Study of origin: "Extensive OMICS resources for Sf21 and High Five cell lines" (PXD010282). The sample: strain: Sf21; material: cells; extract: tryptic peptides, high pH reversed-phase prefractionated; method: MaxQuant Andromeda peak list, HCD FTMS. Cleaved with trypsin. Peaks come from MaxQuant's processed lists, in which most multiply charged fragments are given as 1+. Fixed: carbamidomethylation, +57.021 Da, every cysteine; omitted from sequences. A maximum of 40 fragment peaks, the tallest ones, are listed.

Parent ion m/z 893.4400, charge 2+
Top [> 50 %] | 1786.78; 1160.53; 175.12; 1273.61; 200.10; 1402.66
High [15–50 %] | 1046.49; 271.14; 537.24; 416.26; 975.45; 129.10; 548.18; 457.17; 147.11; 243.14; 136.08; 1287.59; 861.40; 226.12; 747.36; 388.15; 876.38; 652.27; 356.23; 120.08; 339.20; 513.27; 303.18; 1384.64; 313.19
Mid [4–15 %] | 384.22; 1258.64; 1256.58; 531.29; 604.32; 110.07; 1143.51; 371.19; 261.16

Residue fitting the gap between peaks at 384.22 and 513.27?
For a gap of 129.05, the match is glutamate (E), with residue mass 129.04.

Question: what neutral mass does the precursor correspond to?
1784.865 Da [(m/z − 1.00728) × 2].

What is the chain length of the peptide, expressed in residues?
Residues: 17.

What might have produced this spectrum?
AAGALELNANNSEDIQR - very high

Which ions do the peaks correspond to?
175.12 → y1
303.18 → y2
416.26 → y3
531.29 → y4
747.36 → y6
861.40 → y7
975.45 → y8
1046.49 → y9
1160.53 → y10
1273.61 → y11
1402.66 → y12
200.10 → b3
271.14 → b4
384.22 → b5
513.27 → b6
1143.51 → y10-NH3
1256.58 → y11-NH3
1384.64 → y12-H2O
243.14 → a4
356.23 → a5
313.19 → internal-AGAL

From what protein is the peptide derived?
SFRICE_003173 (SFRICE_003173, A0A2H1W3B4, Spodoptera frugiperda), residues 1012 to 1028 (shared; other genes: 1).

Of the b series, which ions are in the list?
b3, b4, b5 and b6.